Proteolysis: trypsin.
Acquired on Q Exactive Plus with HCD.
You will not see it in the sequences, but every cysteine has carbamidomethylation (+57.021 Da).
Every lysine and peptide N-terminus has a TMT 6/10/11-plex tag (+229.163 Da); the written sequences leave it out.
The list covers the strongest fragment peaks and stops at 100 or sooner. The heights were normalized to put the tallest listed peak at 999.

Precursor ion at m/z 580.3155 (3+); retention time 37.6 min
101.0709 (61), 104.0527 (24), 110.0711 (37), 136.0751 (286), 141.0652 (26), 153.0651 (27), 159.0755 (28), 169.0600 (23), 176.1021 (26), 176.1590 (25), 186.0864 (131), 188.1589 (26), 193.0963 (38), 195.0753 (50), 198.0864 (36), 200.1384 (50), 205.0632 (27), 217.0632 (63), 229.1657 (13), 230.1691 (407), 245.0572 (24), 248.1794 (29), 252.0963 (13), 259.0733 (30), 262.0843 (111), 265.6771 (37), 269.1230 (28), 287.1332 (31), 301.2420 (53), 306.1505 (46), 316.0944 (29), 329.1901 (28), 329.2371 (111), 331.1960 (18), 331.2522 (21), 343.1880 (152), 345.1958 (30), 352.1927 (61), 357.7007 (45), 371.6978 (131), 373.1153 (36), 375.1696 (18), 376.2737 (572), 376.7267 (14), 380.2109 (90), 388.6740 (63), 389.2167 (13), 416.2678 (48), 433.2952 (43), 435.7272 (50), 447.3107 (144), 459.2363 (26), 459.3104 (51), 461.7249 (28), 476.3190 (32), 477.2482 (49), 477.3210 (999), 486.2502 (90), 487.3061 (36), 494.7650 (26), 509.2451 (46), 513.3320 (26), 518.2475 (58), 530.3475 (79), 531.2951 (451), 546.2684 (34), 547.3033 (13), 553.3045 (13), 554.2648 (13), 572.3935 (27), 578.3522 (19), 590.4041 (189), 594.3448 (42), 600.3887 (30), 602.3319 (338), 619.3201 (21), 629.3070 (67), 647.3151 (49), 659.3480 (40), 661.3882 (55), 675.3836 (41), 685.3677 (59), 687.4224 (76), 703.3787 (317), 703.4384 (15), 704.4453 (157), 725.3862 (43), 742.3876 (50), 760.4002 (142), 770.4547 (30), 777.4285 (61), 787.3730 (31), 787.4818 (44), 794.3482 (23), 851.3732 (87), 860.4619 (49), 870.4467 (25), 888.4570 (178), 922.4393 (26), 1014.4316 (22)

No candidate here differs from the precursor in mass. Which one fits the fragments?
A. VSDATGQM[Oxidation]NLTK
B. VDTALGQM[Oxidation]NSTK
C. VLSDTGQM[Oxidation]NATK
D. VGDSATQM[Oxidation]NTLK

VSDATGQM[Oxidation]NLTK, listed as A. The counts of b and y ions that match are 11 for A, 4 for B, 3 for C and 7 for D.

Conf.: very high
Fragment ions: 376.2737 y1, 477.3210 y2, 590.4041 y3, 704.4453 y4, 329.2371 b1, 416.2678 b2, 531.2951 b3, 602.3319 b4, 703.3787 b5, 760.4002 b6, 888.4570 b7, 459.3104 y2-18, 572.3935 y3-18, 687.4224 y4-17, 787.4818 y5-64, 685.3677 b5-18, 742.3876 b6-18, 870.4467 b7-18, 301.2420 a1, 675.3836 a5, 860.4619 a7, 141.0652 int. TG-18, 159.0755 int. TG, 186.0864 int. GQ, 262.0843 int. M[Oxidation]N, 269.1230 int. TGQ-18, 287.1332 int. TGQ, 375.1696 int. M[Oxidation]NL, 101.0709 imm Q, 104.0527 imm M, 230.1691 intact tag